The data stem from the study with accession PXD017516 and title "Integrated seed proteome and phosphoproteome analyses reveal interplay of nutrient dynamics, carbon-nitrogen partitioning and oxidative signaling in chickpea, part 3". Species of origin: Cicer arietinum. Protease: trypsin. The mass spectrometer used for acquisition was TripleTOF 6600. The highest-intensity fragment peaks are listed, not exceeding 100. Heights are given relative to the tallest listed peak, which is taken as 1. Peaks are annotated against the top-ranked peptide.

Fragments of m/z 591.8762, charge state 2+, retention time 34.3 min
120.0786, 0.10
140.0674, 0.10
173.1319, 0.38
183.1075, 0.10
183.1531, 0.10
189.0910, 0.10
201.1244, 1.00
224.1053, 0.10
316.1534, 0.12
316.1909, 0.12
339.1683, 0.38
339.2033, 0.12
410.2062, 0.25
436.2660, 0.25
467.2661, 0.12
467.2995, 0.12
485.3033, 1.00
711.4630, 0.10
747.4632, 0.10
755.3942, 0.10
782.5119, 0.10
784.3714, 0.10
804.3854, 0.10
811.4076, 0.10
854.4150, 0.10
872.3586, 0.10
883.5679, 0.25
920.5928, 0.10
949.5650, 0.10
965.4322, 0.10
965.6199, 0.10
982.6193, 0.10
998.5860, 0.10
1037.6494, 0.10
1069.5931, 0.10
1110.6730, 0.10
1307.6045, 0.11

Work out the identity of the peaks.
485.3033	y4
711.4630	y6
782.5119	y7
883.5679	y8
982.6193	y9
201.1244	b2
965.6199	y9-NH3
173.1319	a2
339.2033	internal PLQ

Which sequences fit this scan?
SLVTALIPLQK (99%)

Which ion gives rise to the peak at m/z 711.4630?
m/z: 711.4630 | Ion: y6 | Description: the last 6 residues (LIPLQK), charge 1+

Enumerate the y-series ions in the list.
y4, y6, y7, y8 and y9.

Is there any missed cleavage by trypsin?
No missed sites.